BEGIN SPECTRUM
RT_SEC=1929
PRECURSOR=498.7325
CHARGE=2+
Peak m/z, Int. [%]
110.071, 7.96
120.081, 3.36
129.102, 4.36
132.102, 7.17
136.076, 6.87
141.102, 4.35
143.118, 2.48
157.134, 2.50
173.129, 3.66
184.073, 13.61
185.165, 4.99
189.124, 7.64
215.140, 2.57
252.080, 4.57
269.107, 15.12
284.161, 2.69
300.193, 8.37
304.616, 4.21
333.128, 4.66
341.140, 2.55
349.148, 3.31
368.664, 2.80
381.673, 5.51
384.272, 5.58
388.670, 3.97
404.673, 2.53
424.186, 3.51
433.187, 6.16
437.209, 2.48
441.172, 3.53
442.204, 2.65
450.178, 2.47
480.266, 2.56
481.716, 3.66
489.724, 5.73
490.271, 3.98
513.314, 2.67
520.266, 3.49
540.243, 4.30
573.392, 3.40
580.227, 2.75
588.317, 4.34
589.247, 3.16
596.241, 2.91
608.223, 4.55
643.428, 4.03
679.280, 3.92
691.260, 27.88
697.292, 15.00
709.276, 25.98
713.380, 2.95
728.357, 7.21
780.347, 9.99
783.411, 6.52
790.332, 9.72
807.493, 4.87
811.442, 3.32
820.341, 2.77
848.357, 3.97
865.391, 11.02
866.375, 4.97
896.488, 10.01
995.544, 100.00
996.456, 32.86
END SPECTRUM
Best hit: MHSDHTVGL (near certain)
Modifications: none
Precursor error: +1.0 ppm
Explained intensity: 35%
Backbone bonds with an ion: 5 of 8
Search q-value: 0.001
Order not shown by the fragments: M1-H2, S3-H5
Labelled peaks: 110.071: imm H, 132.102: y1, 189.124: y2, 269.107: b2, 304.616: b5^2, 404.673: b7^2, 433.187: b8^2, 441.172: int(SDHT), 489.724: precursor-H2O^2, 580.227: a5, 608.223: b5, 691.260: b6-H2O, 709.276: b6, 728.357: y7, 790.332: b7-H2O, 996.456: precursor

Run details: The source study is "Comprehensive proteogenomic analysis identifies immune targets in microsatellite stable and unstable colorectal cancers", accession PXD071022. Species sampled: Homo sapiens. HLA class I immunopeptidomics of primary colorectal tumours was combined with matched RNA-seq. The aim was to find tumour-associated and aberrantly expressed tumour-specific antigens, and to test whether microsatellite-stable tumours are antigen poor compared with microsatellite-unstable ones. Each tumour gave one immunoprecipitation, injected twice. Sample conditions: material: primary tumor tissue (colon); clinical group: colorectal adenocarcinoma; extract: HLA class I peptides (W6/32 immunoprecipitation). The peptides were not produced by a protease digestion step. Acquisition instrument: Orbitrap Ascend.